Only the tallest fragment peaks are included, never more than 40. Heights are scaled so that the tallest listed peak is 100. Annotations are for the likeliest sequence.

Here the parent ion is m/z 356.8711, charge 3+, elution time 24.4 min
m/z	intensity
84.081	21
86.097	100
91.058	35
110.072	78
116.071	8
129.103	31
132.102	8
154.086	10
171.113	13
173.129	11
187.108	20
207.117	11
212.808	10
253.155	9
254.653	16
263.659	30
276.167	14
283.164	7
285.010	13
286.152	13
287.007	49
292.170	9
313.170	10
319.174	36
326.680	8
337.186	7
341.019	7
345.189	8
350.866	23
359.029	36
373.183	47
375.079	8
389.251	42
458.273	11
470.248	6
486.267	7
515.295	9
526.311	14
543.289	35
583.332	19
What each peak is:
y1 +L	132.102
y3 +TR	389.251
y4 +H	526.311
y4++	263.659
y5 +G	583.332
y5++	292.170
b2 +RE	286.152
b3 +S	373.183
b4 +L	486.267
b5 +G	543.289
y4-H2O++	254.653
y5-H2O++	283.164
a3	345.189
a4	458.273
a5	515.295
precursor-H2O+++	350.866
int LG	171.113
L/I immonium	86.097
H immonium	110.072
Suggested sequence: RESLGHTRL (99%)
Molecular formula: C44H77N17O14
Backbone bonds with an ion: 6 of 8
From protein: Nucleosome-remodeling factor subunit BPTF (BPTF, Q12830)
Position in protein: 967-975
Organism: Homo sapiens
Observed mass: 1067.591 Da
Stretches of unproven order: R1-E2, T7-R8

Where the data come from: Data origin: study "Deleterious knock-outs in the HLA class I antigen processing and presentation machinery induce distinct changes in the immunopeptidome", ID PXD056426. The sample material stems from Homo sapiens. No protease was added before measurement. Spectra from Q Exactive HF, fragmentation method HCD.